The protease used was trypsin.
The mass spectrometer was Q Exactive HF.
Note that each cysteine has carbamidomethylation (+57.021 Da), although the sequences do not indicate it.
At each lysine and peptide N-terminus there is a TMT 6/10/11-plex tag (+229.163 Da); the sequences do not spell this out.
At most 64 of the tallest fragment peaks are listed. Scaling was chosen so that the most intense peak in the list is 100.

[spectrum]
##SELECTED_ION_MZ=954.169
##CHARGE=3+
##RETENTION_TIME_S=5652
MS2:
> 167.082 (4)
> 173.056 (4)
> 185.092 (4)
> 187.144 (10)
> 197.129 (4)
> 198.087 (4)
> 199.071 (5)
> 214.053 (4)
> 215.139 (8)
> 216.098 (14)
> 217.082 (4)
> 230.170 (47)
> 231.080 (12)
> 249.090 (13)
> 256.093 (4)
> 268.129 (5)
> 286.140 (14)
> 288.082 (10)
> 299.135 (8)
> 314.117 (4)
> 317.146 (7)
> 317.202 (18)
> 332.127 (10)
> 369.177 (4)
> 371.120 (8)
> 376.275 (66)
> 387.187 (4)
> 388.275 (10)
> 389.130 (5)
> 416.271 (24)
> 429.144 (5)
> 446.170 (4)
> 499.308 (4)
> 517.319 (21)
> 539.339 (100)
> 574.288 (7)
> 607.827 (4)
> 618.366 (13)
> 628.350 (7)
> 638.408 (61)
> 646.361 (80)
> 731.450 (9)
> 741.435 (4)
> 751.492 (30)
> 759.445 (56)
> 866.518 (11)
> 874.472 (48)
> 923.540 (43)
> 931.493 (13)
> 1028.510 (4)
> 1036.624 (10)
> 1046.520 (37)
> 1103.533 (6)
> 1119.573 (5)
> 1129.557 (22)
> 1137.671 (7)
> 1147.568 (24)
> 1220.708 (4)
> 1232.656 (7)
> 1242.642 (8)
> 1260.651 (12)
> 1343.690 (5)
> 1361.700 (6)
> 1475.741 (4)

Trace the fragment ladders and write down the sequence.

Precursor (3+) at m/z 954.169: neutral mass 2859.485 Da.

Reading from the C-terminal end, the y series starts at water plus a proton (19.018):
y1 376.275: +357.257 = K(+229.16)
y2 539.339: +163.064 = Y
y3 638.408: +99.069 = V
y4 751.492: +113.084 = L/I
y5 866.518: +115.026 = D
y6 923.540: +57.022 = G
y7 1036.624: +113.084 = L/I
y8 1137.671: +101.047 = T
The gap from the last y ion to the whole peptide (MH+) is 1722.82, which corresponds to an open gap

b ladder (N-terminus first), start = proton (1.007):
b1 317.202: +316.195 = S with the terminal +229.16
b2 416.271: +99.069 = V
b3 517.319: +101.048 = T
b4 646.361: +129.042 = E
b5 759.445: +113.084 = L/I
b6 874.472: +115.027 = maybe D
b7 931.493: +57.021 = G
b8 1046.520: +115.027 = D
b9 1147.568: +101.048 = T
b10 1260.651: +113.083 = L/I
b11 1361.700: +101.049 = T
b12 1475.741: +114.041 = N

b 1475.741 plus y 1137.671 differs from the neutral mass plus two protons by 248.09 = possibly M(+15.99) + T

Reading, N- to C-terminus: SVTEL<gap 115.027>GDTLTN<gap 248.09>TLGDLVYK (unresolved stretches are given as masses). Leu and Ile weigh the same, so both are written L.

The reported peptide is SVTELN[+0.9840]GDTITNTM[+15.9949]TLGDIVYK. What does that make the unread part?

115.027 = N[+0.9840] (calculated 115.027)
248.09 = TM[+15.9949] (calculated 248.083)
Its calculated mass is 2859.483 Da, and the precursor gives 2859.485.

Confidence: almost certain
Interpreted peaks: 539.339 y2+, 646.361 b4+, 376.275 y1+, 638.408 y3+, 759.445 b5+, 874.472 b6+, 230.170 whole tag, 923.540 y6+, 1046.520 b8+, 751.492 y4+, 1147.568 b9+, 416.271 b2+, 1129.557 b9-H2O+, 517.319 b3+, 317.202 b1+, 216.098 int TN, 286.140 int LN[+0.9840]G, 249.090 int TM[+15.9949], 618.366 a4+, 931.493 b7+, 1260.651 b10+, 231.080 int TM[+15.9949]-H2O, 866.518 y5+, 1036.624 y7+, 388.275 a2+, 288.082 int N[+0.9840]GD, 187.144 int TI-CO, 731.450 a5+, 299.135 int TNT-H2O, 215.139 int TI, 1242.642 b10-H2O+, 628.350 b4-H2O+, 317.146 int TNT, 1137.671 y8+, 1232.656 a10+, 1361.700 b11+, 199.071 int DT-H2O, 1343.690 b11-H2O+, 1119.573 a9+, 389.130 int N[+0.9840]GDT, 1028.510 b8-H2O+, 217.082 int DT, 197.129 int TI-H2O, 198.087 int TN-H2O, 387.187 int GDTI, 1475.741 b12+, 499.308 b3-H2O+, 741.435 b5-H2O+, 1220.708 y9-CH4SO+, 173.056 int N[+0.9840]G